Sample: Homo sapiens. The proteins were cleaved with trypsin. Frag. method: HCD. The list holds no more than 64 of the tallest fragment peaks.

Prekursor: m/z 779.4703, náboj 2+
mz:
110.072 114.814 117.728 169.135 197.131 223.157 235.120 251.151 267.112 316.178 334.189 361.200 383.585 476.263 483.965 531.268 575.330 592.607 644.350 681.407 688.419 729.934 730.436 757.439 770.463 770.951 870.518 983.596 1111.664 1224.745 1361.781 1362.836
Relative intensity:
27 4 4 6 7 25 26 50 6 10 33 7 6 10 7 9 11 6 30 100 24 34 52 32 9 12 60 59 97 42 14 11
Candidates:
1) VPHLQILILNQNR - 0.99
Modified residues: none
Molecular formula: C70H120N22O18
Matched intensity: 92%
Bond coverage: 9 of 12
Protein match: Toll-like receptor 5 (TLR5, O60602)
Residues the ladder does not order: N10-R13
Assigned peaks: immonium H (110.07), a(2) (169.14), b(2) (197.13), internal HL-CO (223.16), internal PH (235.12), internal HL (251.15), b(3)-H2O (316.18), b(3) (334.19), internal PHLQ (476.26), y(4) (531.27), b(5) (575.33), y(5) (644.35), y(11)^2+ (681.41), b(6) (688.42), y(12)^2+ (729.93), y(12)^2+ isotope (730.44), y(6) (757.44), prec-H2O^2+ (770.46), prec-NH3^2+ (770.95), y(7) (870.52), y(8) (983.60), y(9) (1111.66), y(10) (1224.75)